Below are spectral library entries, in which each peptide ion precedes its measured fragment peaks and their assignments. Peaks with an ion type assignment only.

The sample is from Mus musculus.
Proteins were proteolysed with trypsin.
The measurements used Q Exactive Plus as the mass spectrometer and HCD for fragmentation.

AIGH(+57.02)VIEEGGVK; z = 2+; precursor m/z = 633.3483
102.055 [31.72] [E immonium]; 110.071 [51.80] [H immonium]; 129.102 [98.07] [y1-H2O]; 130.086 [65.94] [y1-NH3]; 147.112 [100.00] [y1]; 157.133 [46.28] [a2]; 185.129 [20.60] [b2]; 244.092 [15.96] [EGG internal]; 360.224 [25.77] [y4]; 408.235 [36.56] [a4]
436.229 [34.46] [b4]; 489.261 [17.26] [y5]; 507.301 [17.54] [a5]; 512.773 [48.16] [y9 2+]; 535.298 [30.21] [b5]; 541.284 [73.12] [y10 2+]; 597.825 [16.21] [y11 2+]; 618.306 [22.72] [y6]; 648.374 [16.74] [b6]; 731.390 [59.98] [y7]
777.420 [15.71] [b7]; 830.459 [60.73] [y8]; 1020.502 [34.46] [b10]; 1081.559 [22.96] [y10]
Posterior probability: 90%

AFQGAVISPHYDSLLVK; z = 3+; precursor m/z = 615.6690
129.102 [17.14] [y1-H2O]; 130.086 [15.78] [y1-NH3]; 136.075 [100.00] [Y immonium]; 147.113 [24.16] [y1]; 191.118 [51.61] [a2]; 219.112 [14.36] [b2]; 228.134 [19.74] [GAV internal]; 246.181 [14.49] [y2]; 257.124 [11.25] [QGA internal]; 314.206 [7.70] [SLL internal]
487.768 [26.39] [y8 2+]; 536.295 [21.53] [y9 2+]; 559.383 [5.91] [y5]; 579.811 [11.40] [y10 2+]; 837.471 [14.03] [y7]; 974.536 [9.99] [y8]; 1071.583 [25.49] [y9]; 1158.615 [16.88] [y10]; 1271.691 [7.57] [y11]
Posterior probability: 99%